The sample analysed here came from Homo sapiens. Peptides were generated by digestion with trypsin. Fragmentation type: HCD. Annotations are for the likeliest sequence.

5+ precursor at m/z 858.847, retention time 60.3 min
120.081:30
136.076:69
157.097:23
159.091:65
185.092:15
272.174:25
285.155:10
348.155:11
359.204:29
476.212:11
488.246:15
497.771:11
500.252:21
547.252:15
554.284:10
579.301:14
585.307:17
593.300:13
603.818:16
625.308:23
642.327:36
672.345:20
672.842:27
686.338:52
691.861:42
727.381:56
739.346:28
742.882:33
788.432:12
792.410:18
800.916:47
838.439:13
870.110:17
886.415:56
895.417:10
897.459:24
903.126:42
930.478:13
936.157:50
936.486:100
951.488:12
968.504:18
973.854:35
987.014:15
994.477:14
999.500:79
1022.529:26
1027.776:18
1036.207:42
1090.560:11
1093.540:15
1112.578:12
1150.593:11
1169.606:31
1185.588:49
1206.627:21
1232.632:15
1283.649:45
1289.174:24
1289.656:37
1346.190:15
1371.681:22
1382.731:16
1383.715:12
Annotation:
| m/z | ion |
|---|---|
| 120.081 | Imm-F |
| 136.076 | Imm-Y |
| 157.097 | a2+ |
| 159.091 | Imm-W |
| 185.092 | b2+ |
| 272.174 | y2+ |
| 285.155 | int AVN |
| 348.155 | b3+ |
| 359.204 | y3+ |
| 476.212 | b5+ |
| 488.246 | y4+ |
| 500.252 | y8++ |
| 547.252 | b6+ |
| 585.307 | y10++ |
| 593.300 | b11++ |
| 625.308 | y5+ |
| 642.327 | y11++ |
| 686.338 | b12++ |
| 691.861 | y12++ |
| 727.381 | y13++ |
| 739.346 | y6+ |
| 742.882 | b13++ |
| 788.432 | b8+ |
| 792.410 | b14++ |
| 800.916 | y14++ |
| 870.110 | y22+++ |
| 886.415 | y7+ |
| 897.459 | b23+++ |
| 903.126 | y23+++ |
| 936.157 | y24+++ |
| 936.486 | y24+++ M+1 |
| 951.488 | b9+ |
| 973.854 | y25+++ |
| 987.014 | y17-H2O++ |
| 999.500 | y8+ |
| 1022.529 | b10+ |
| 1112.578 | y9+ |
| 1150.593 | b20++ |
| 1169.606 | y10+ |
| 1185.588 | b11+ |
| 1283.649 | y11+ |
| 1371.681 | b12+ |
| 1382.731 | y12+ |
Sequences that fit:
#1 SPYGAAKLYAYWIVVNFREAYNLFAVNGILFNHESPR 99%
Molecular formula: C204H293N51O52 | Share of listed intensity explained: 78% | Organism: Homo sapiens | Residues whose order the peaks leave open: S1-P2, G4-A5, K7-L8, N16-A20, Y21-L23, P36-R37